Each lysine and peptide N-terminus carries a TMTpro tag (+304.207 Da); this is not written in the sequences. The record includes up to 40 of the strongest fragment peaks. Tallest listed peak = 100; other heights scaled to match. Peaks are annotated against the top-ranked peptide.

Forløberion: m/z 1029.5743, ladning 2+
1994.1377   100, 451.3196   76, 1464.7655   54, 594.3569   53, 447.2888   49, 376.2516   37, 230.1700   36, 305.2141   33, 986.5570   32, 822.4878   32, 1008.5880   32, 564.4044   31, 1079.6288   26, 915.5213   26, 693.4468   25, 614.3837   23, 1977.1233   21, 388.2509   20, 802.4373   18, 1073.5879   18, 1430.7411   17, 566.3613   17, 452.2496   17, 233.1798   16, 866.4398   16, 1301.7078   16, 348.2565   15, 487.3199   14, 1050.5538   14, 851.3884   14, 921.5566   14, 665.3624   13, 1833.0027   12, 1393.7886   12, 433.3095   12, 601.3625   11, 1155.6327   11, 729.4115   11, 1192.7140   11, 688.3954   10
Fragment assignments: 451.3196 y1 +K; 564.4044 y2 +L; 693.4468 y3 +E; 822.4878 y4 +E; 921.5566 y5 +V; 1008.5880 y6 +S; 1079.6288 y7 +A; 1192.7140 y8 +L; 1393.7886 y10 +SN; 452.2496 b1 +M(+15.99); 665.3624 b3 +VN; 866.4398 b5 +SN; 1050.5538 b7 +LA; 433.3095 y1-H2O; 688.3954 y10-H2O++; 487.3199 b2-CH4SO; 601.3625 b3-CH4SO; 802.4373 b5-CH4SO; 915.5213 b6-CH4SO; 986.5570 b7-CH4SO; 1073.5879 b8-CH4SO; 1301.7078 b10-CH4SO; 1430.7411 b11-CH4SO; 305.2141 cleaved tag
Match: M(+15.99)VNSNLASVEELK
Confidence: confident
Competing matches: none found
Chemical formula: C76[13C]14H154N18[15N]4O29S; Theoretical neutral mass: 2057.1324 Da; Error: +0.8 ppm; Share of listed intensity explained: 52%; Bond coverage: 10 of 12; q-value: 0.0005; Protein match: Pyruvate dehydrogenase E1 component subunit alpha, somatic form, mitochondrial (Pdha1, P35486); Protein's organism: Mus musculus; Measured neutral mass: 2057.134 Da

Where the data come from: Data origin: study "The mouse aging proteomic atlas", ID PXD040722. The sample was obtained from Mus musculus. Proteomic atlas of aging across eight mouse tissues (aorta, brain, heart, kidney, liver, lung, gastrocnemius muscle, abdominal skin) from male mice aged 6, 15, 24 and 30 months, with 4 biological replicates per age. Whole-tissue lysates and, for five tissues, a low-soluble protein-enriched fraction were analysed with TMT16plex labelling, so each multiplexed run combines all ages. Conditions of this sample: strain: C57BL/6J; genotype: wild type; mixed in run: ages 6, 15, 24 and 30 months. Cleavage enzyme: trypsin. Data acquired on Orbitrap Fusion Lumos.